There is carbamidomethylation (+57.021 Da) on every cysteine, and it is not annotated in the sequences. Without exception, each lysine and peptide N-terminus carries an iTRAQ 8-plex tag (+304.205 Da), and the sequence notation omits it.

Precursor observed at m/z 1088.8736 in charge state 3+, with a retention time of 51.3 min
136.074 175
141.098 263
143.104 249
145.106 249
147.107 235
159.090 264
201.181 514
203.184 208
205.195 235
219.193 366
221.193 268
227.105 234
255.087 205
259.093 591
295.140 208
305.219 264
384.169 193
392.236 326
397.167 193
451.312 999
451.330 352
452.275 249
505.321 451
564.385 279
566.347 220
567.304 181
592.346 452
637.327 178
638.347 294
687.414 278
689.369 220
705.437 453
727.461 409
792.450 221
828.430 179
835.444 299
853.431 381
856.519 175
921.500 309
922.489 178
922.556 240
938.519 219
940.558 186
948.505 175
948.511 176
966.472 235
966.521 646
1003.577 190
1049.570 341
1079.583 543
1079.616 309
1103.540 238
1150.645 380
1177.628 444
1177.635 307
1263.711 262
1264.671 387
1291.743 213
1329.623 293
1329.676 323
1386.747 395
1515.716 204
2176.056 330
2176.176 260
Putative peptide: FGENTIIANIDTGVWPESTSFDDK
Probability: 99%
Calculated mass: 3263.6448 Da
Precursor error: -14.0 ppm
Share of listed intensity explained: 28%
Source protein: Subtilisin-like protease (Ahy_B04g073487, A0A444ZQI7)
Protein positions: 140-163
Organism: Arachis hypogaea
Interpreted peaks: 159.090 imm W | 451.312 y1 | 452.275 b1 | 566.347 y2 | 638.347 b3 | 828.430 y4 | 853.431 b5 | 938.519 a6 | 948.511 b6-H2O | 966.521 b6 | 1079.616 b7 | 1103.540 y7 | 1150.645 b8 | 1264.671 b9 | 1329.623 y9 | 1515.716 y10

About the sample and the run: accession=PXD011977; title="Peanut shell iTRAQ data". Organism of origin: Arachis hypogaea. Sample details: run type: fraction series; material: shell; extract: high-pH reversed-phase peptide fraction; itraq channels: mixed treatment conditions. Proteolysis: trypsin. Spectrometer: TripleTOF 5600.